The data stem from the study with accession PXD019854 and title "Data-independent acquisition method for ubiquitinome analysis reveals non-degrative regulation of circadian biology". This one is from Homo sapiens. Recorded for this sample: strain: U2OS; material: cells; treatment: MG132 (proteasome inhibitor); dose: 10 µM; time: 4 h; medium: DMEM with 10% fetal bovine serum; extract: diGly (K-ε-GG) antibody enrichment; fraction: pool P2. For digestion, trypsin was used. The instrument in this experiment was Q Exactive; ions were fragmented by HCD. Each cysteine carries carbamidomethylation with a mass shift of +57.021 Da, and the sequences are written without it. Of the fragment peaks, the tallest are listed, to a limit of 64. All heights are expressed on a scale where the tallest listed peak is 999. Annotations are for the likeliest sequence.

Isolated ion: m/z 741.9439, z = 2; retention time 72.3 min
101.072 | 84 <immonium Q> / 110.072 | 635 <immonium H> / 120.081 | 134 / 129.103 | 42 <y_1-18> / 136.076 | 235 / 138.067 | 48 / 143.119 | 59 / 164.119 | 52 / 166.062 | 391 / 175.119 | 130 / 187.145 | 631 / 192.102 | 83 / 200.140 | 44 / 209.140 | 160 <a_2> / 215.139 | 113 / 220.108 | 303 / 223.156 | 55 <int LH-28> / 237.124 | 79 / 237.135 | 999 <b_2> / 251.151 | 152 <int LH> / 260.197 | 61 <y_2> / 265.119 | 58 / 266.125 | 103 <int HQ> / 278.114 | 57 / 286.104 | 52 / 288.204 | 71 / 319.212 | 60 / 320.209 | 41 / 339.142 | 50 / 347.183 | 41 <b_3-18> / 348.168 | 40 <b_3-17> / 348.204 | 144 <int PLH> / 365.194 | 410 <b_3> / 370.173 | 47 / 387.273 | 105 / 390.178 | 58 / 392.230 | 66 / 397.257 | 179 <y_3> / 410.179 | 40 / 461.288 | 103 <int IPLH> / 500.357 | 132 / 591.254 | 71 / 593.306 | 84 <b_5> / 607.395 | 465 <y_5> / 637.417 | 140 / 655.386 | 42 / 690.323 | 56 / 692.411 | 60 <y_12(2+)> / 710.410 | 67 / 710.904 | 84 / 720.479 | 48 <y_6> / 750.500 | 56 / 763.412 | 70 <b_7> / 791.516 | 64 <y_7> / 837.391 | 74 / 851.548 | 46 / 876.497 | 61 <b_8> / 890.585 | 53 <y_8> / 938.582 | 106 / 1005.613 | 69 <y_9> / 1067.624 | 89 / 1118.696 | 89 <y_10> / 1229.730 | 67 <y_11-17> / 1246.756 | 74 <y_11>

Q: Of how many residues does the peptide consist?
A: Length: 13 residues.

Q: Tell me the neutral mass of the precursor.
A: 1481.873 Da, where the mass equals 2 times (m/z − 1.00728).

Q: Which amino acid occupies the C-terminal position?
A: It is lysine (K).

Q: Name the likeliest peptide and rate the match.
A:
1. VHQLDVAIPLHLK	99%

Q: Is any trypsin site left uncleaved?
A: No.

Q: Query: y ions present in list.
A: y2, y3, y5, y6, y7, y8, y9, y10, y11 and y12.

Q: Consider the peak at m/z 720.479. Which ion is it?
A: The peak at m/z 720.479 is assigned to y_6, which represents the last 6 residues (IPLHLK), charge 1+.